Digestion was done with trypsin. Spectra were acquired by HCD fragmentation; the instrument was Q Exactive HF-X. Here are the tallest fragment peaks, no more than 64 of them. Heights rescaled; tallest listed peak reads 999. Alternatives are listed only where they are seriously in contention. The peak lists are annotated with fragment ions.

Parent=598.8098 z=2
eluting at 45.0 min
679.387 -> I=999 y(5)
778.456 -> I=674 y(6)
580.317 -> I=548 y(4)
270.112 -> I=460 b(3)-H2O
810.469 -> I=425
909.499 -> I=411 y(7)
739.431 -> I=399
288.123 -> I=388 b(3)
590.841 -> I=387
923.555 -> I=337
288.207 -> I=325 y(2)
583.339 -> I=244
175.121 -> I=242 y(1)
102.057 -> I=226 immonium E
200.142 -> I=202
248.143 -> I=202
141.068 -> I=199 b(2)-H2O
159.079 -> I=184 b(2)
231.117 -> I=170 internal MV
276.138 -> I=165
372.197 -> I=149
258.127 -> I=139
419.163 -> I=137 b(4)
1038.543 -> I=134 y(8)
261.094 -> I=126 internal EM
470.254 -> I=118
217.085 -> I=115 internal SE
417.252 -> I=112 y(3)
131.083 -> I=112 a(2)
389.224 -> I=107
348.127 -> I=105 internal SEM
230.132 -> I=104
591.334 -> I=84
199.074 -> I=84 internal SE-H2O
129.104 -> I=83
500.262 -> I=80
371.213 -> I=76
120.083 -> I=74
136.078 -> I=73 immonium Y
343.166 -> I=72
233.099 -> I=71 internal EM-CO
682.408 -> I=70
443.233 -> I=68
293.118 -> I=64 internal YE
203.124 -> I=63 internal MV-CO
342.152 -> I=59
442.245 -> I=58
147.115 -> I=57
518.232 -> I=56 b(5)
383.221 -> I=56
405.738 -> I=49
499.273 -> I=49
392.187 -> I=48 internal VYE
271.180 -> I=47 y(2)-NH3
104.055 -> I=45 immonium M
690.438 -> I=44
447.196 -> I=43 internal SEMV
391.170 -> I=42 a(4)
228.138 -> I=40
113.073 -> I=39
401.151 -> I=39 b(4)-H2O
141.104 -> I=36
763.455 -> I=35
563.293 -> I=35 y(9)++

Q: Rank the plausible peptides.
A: ASEMVVYEIR - secure, 99%

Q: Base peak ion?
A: The peak at m/z 679.387 is y(5): the last 5 residues (VYEIR), charge 1+.

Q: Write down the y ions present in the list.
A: y1, y2, y3, y4, y5, y6, y7, y8 and y9.